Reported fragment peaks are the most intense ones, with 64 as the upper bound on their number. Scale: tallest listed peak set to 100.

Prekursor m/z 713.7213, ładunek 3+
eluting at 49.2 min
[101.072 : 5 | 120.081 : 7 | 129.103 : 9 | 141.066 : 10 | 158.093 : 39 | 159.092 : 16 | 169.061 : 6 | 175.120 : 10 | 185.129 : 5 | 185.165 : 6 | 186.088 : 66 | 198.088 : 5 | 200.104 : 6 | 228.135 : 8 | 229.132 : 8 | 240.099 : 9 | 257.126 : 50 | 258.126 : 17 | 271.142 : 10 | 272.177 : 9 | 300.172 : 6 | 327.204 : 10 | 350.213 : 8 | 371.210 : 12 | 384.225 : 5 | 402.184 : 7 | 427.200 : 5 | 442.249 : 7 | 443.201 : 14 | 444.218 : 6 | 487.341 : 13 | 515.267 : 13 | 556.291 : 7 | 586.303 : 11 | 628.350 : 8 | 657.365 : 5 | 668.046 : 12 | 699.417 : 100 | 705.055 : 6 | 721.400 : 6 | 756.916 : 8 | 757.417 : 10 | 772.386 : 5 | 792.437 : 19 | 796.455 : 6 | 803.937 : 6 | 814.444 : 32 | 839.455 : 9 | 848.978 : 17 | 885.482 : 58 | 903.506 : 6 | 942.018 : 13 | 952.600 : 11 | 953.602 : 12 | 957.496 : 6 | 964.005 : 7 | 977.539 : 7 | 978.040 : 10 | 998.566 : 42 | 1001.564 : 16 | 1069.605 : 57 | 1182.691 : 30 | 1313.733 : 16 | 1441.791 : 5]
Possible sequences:
- NAAWLAAQMLALADPDLAKR (very strong)
Mods: none; Molecular formula: C95H155N27O27S; Calculated monoisotopic mass: 2138.1306 Da; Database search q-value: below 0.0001; From protein: N5-carboxyaminoimidazole ribonucleotide mutase (purE, Q72ET1); Residues: 122-141
Peak labels: 175.120: y1, 487.341: y4, 699.417: y6, 350.213: y6 2+, 814.444: y7, 885.482: y8, 998.566: y9, 1069.605: y10, 1182.691: y11, 1313.733: y12, 657.365: y12 2+, 1441.791: y13, 721.400: y13 2+, 756.916: y14 2+, 792.437: y15 2+, 848.978: y16 2+, 942.018: y17 2+, 628.350: y17 3+, 977.539: y18 2+, 186.088: b2, 257.126: b3, 443.201: b4, 556.291: b5, 169.061: b2-NH3, 240.099: b3-NH3, 158.093: a2, 229.132: a3, 185.129: internal LA, 200.104: internal AQ, 258.126: internal AW, 271.142: internal AAQ, 272.177: internal WL-CO, 300.172: internal WL, 371.210: internal AWL, 384.225: internal LAAQ, 402.184: internal AAQM, 442.249: internal AAWL, 101.072: imm(Q), 159.092: imm(W), 757.417: y14 2+ isotope, 978.040: y18 2+ isotope

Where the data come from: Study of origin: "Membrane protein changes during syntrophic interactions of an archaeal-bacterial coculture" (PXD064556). Species in the dataset: Nitratidesulfovibrio vulgaris str. Hildenborough and Methanococcus maripaludis S2. Conditions of this sample: material: whole cells; medium: CCMA medium, anaerobic, 37 °C; time: stationary phase. Proteins were cut into peptides with trypsin. Which instrument and fragmentation? Orbitrap Exploris 480 and HCD.